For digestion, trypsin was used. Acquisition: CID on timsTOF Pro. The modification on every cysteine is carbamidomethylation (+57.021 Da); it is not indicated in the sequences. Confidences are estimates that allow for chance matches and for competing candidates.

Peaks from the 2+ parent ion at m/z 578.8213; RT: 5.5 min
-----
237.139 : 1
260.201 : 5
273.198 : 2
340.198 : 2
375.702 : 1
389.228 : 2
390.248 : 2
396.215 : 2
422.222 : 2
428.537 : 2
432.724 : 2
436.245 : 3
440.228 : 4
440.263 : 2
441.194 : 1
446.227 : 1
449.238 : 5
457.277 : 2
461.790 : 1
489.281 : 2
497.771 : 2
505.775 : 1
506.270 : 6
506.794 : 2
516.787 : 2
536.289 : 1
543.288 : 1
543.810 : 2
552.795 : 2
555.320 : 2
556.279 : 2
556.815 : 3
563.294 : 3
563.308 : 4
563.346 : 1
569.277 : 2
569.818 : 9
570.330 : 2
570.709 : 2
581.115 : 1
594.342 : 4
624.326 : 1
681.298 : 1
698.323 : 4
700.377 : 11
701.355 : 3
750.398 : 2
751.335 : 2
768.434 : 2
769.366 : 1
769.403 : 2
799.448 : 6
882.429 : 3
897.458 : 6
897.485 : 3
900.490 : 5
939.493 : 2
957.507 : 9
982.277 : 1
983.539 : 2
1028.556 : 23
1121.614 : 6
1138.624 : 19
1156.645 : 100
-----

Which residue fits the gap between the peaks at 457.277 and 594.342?
The gap is 137.065, which matches histidine (H), residue mass 137.059.

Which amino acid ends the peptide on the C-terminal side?
Lysine, i.e. K.

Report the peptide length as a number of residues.
11 residues long.

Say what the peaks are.
260.201 y2, 563.308 y5, 700.377 y6, 799.448 y7, 900.490 y8, 957.507 y9, 1028.556 y10, 457.277 b5, 594.342 b6, 897.458 b9, 449.238 b9 2+, 505.775 b10 2+, 939.493 y9-H2O, 506.270 y10-NH3 2+, 340.198 b4-H2O, 440.263 b5-NH3, 750.398 b8-H2O, 375.702 b8-H2O 2+, 440.228 b9-H2O 2+, 569.818 precursor-H2O 2+, 1156.645 precursor

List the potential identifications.
KAGTVHSSELK
Estimated confidence: 99%

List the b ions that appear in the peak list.
b5, b6, b9 and b10.

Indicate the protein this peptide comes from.
G-patch domain-containing protein (Q9FNN4), residues 270 to 280 (not unique: other genes encoding it, 1).

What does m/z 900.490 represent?
The peak at m/z 900.490 is y8: the last 8 residues (TVHSSELK), charge 1+.

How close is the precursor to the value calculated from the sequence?
The expected m/z is 578.8197, making the error +2.8 ppm.